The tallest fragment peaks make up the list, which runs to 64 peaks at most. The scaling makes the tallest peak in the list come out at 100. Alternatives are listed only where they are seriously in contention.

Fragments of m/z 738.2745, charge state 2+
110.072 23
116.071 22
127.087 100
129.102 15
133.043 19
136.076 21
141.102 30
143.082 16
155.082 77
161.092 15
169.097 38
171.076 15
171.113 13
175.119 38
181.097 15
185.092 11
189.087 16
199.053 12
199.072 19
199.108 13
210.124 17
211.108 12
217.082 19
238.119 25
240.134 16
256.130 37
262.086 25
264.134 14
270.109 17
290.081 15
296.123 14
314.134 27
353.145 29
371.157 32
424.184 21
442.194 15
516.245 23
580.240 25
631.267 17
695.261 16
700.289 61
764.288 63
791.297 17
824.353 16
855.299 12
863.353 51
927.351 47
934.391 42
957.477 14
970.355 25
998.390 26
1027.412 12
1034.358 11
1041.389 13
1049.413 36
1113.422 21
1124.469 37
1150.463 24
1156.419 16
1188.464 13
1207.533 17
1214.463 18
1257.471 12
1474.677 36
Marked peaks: 175.119 (y1); 1034.358 (y7); 155.082 (b2); 256.130 (b3); 371.157 (b4); 442.194 (b5); 238.119 (b3-18); 353.145 (b4-18); 424.184 (b5-18); 127.087 (a2); 296.123 (internal PTD-18); 314.134 (internal PTD); 133.043 (Imm-C(cam)); 136.076 (Imm-Y)
What it could be:
1. GPTDAYC[+57.0215]DEM[+31.9898]ER (possible)
Observed mass: 1474.534 Da

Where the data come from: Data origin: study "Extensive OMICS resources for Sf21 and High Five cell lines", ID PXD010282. The study covers Spodoptera frugiperda and Trichoplusia ni. Conditions of this sample: strain: Sf21; material: cells; extract: tryptic peptides, high pH reversed-phase prefractionated; method: MaxQuant Andromeda peak list, HCD FTMS. The peptides result from digestion with trypsin. Multiply charged fragments may be listed at their singly charged m/z, since the data were charge-deconvoluted.